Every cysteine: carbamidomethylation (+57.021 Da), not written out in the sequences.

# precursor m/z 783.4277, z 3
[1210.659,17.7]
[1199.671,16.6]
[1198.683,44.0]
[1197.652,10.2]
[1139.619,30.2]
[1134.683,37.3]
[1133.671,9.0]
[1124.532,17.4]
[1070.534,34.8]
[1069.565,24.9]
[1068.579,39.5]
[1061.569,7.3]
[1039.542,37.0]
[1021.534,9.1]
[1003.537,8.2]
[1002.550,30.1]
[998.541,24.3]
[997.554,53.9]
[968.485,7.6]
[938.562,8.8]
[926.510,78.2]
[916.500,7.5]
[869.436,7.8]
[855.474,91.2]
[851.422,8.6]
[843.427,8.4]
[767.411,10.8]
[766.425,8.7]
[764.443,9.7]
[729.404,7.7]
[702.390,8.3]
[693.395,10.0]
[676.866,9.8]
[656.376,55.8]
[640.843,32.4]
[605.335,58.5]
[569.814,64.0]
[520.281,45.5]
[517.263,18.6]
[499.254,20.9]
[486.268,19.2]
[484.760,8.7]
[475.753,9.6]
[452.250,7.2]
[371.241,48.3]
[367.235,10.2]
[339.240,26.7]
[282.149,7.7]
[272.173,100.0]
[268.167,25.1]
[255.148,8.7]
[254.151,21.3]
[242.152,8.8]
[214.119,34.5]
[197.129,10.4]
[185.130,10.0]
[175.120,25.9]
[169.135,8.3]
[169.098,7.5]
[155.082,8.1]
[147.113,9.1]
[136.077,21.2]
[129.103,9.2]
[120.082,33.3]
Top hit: IAGSSTPPASVAVAAAAAAQGLDVPR
ID confidence: 99%
Other candidates: n/a
Molecular formula: C101H170N30O34
Calculated monoisotopic mass: 2347.2496 Da
Mass error: +5.0 ppm
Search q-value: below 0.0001
Neutral mass: 2347.261 Da
Identified fragments: 175.120 -> y1; 272.173 -> y2; 371.241 -> y3; 486.268 -> y4; 656.376 -> y6; 855.474 -> y8; 926.510 -> y9; 997.554 -> y10; 1068.579 -> y11; 1139.619 -> y12; 1210.659 -> y13; 916.500 -> y20++; 185.130 -> b2; 242.152 -> b3; 517.263 -> b6; 869.436 -> b10; 1039.542 -> b12; 255.148 -> y2-NH3; 766.425 -> y7-H2O; 767.411 -> y7-NH3; 499.254 -> b6-H2O; 851.422 -> b10-H2O; 1021.534 -> b12-H2O; 169.098 -> internal PA; 169.135 -> internal VP-CO; 197.129 -> internal VP; 214.119 -> internal AAA; 452.250 -> internal PPASV

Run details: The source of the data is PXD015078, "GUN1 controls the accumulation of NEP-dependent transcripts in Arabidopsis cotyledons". The origin of the sample is Arabidopsis thaliana. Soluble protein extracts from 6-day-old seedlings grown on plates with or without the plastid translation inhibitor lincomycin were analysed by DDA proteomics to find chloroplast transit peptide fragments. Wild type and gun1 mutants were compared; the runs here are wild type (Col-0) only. Cleavage enzyme: trypsin. Mass spectrometer used: Q Exactive.